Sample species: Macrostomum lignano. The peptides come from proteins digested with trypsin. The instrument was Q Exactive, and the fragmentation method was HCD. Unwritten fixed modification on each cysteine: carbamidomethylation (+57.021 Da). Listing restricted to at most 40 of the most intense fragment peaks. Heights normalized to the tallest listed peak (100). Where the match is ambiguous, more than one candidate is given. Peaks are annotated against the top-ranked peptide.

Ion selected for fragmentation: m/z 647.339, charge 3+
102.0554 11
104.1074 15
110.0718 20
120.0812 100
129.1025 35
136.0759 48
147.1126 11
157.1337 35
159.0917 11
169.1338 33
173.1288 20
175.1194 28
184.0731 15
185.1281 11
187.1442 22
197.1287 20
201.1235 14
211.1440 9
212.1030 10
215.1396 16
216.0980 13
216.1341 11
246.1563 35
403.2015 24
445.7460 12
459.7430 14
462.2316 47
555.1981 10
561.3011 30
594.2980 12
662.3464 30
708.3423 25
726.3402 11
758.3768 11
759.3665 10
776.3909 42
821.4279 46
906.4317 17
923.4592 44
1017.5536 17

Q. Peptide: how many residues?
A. The peptide has 18 residues.

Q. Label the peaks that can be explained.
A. 175.1194 y1 | 246.1563 y2 | 462.2316 y4 | 561.3011 y5 | 662.3464 y6 | 776.3909 y7 | 923.4592 y8 | 594.2980 b6 | 708.3423 b7 | 821.4279 b8 | 459.7430 b9^2 | 1017.5536 b10 | 758.3768 y7-H2O | 759.3665 y7-NH3 | 906.4317 y8-NH3 | 169.1338 int PV-CO | 173.1288 int TV-CO | 197.1287 int PV | 201.1235 int TV | 211.1440 int LP | 216.0980 int NT | 102.0554 imm(E) | 110.0718 imm(H) | 120.0812 imm(F)

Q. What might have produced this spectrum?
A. {"GGQTHLNLPVFNTVSEAR": 0.99}

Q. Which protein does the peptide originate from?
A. CoA_binding domain-containing protein (A0A1I8FEZ0), residues 112 to 129 (other genes whose proteins hold it: 5).

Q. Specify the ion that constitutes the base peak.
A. The identity of the m/z 120.0812 peak is imm(F): the immonium ion of phenylalanine.

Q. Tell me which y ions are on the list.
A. y1, y2, y4, y5, y6, y7 and y8.

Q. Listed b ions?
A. b6, b7, b8, b9 and b10.